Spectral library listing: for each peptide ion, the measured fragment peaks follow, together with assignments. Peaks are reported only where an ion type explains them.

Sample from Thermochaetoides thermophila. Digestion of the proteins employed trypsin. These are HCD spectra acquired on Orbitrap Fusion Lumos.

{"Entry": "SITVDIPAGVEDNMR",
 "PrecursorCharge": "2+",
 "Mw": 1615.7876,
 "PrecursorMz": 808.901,
 "mz_values": [183.114, 187.144, 197.129, 201.123, 215.139, 284.160, 298.139, 302.171, 316.150, 383.229, 401.239, 420.202, 429.234, 494.729, 498.254, 516.267, 535.228, 664.275, 820.358, 891.400, 971.423, 988.451, 1101.537, 1216.560, 1315.628, 1416.677],
 "intensity_values": [11, 21, 12, 136, 22, 101, 17, 77, 183, 29, 32, 48, 24, 45, 37, 62, 18, 19, 42, 31, 18, 999, 93, 143, 35, 25],
 "ion": ["b(2)-H2O", "internal IT-CO", "internal IT-H2O", "b(2)", "internal IT", "b(3)-H2O", "internal TVD-H2O", "b(3)", "internal TVD", "b(4)-H2O", "b(4)", "y(3)", "internal ITVD", "y(9)++", "b(5)-H2O", "b(5)", "y(4)", "y(5)", "y(7)", "y(8)", "y(9)-NH3", "y(9)", "y(10)", "y(11)", "y(12)", "y(13)"]}
Match confidence: 99%

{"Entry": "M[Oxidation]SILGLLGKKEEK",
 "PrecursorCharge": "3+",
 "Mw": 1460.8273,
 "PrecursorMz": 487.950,
 "mz_values": [183.112, 186.123, 201.123, 207.080, 235.074, 258.144, 276.155, 284.160, 284.197, 348.158, 359.708, 387.187, 405.197, 416.250, 466.616, 472.792, 481.944, 482.275, 492.297, 501.302, 533.291, 548.839, 557.845, 567.348, 614.386, 648.898, 657.902, 661.387, 700.397, 718.408, 831.492, 1001.597, 1114.680],
 "intensity_values": [87, 48, 70, 116, 146, 132, 162, 53, 143, 150, 61, 45, 49, 138, 356, 79, 72, 180, 120, 635, 89, 177, 999, 47, 212, 70, 214, 51, 63, 396, 252, 190, 46],
 "ion": ["internal SI-H2O", "internal GK", "internal SI", "a(2)", "b(2)", "y(2)-H2O", "y(2)", "b(3)-CH4SO", "internal ILG", "b(3)", "y(6)++", "y(3)-H2O", "y(3)", "y(7)++", "prec-CH4SO+++", "y(8)++", "prec-H2O+++", "prec-NH3+++", "y(9)-H2O++", "y(9)++", "y(4)", "y(10)-H2O++", "y(10)++", "b(6)-CH4SO", "y(11)++", "y(12)-H2O++", "y(12)++", "y(5)", "y(6)-H2O", "y(6)", "y(7)", "y(9)", "y(10)"]}
Match confidence: 99%

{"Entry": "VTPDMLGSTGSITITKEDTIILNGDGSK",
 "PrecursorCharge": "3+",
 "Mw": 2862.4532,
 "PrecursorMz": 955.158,
 "mz_values": [185.092, 201.123, 213.087, 230.150, 291.166, 344.127, 457.211, 463.213, 577.256, 690.340, 803.424, 888.446, 888.787, 972.517, 1017.554, 1032.052, 1067.051, 1075.565, 1076.062, 1095.564, 1104.074, 1132.586, 1160.607, 1261.625, 1323.653, 1332.160, 1332.668, 1389.726, 1490.765, 1704.901],
 "intensity_values": [121, 219, 999, 227, 368, 894, 252, 305, 493, 428, 493, 150, 340, 165, 241, 175, 168, 136, 251, 198, 812, 262, 372, 521, 162, 150, 301, 268, 363, 201],
 "ion": ["internal PD-CO", "b(2)", "internal PD", "internal TK", "y(3)", "internal PDM", "internal PDML", "y(5)", "y(6)", "y(7)", "y(8)", "y(26)+++", "y(26)+++ iso1", "y(19)-H2O++", "y(10)", "y(20)++", "y(21)-NH3++", "y(21)++", "y(21)++ iso1", "y(22)-NH3++", "y(22)++", "y(11)", "y(23)++", "y(12)", "y(26)-NH3++", "y(26)++", "y(26)++ iso1", "y(13)", "y(14)", "y(16)"]}
Match confidence: 99%

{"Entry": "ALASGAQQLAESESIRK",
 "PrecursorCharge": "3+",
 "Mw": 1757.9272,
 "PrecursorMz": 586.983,
 "mz_values": [185.128, 200.139, 256.166, 503.330, 636.334, 644.846, 708.876, 719.405, 752.392, 778.904, 779.402, 787.910, 848.447, 919.484, 1032.568, 1160.626],
 "intensity_values": [633, 422, 132, 118, 143, 109, 271, 265, 629, 146, 154, 999, 325, 590, 393, 279],
 "ion": ["b(2)", "y(3)-NH3++", "b(3)", "y(4)", "y(11)-NH3++", "y(11)++", "y(13)++", "y(6)", "y(14)++", "y(15)-H2O++", "y(15)-NH3++", "y(15)++", "y(7)", "y(8)", "y(9)", "y(10)"]}
Match confidence: 99%

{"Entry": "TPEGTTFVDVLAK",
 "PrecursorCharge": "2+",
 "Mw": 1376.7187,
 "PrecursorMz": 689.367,
 "mz_values": [181.097, 199.107, 218.150, 227.102, 266.113, 284.124, 310.139, 314.171, 328.150, 331.234, 362.172, 367.160, 385.172, 430.302, 468.208, 486.219, 545.329, 587.266, 629.837, 638.842, 644.397, 680.362, 734.331, 791.465, 892.513, 930.420, 948.428, 993.561, 1029.488, 1032.571, 1047.496, 1050.582, 1161.615, 1179.625, 1276.683],
 "intensity_values": [59, 529, 376, 243, 47, 96, 80, 46, 192, 219, 54, 47, 156, 246, 106, 75, 160, 59, 242, 999, 221, 221, 53, 326, 394, 69, 239, 196, 97, 72, 142, 926, 118, 614, 58],
 "ion": ["b(2)-H2O", "b(2)", "y(2)", "internal PE", "internal PEG-H2O", "internal PEG", "b(3)-H2O", "internal VDV", "b(3)", "y(3)", "internal FVD", "b(4)-H2O", "b(4)", "y(4)", "b(5)-H2O", "b(5)", "y(5)", "b(6)", "y(12)-H2O++", "y(12)++", "y(6)", "prec-H2O++", "b(7)", "y(7)", "y(8)", "b(9)-H2O", "b(9)", "y(9)", "b(10)-H2O", "y(10)-H2O", "b(10)", "y(10)", "y(11)-H2O", "y(11)", "y(12)"]}
Match confidence: 99%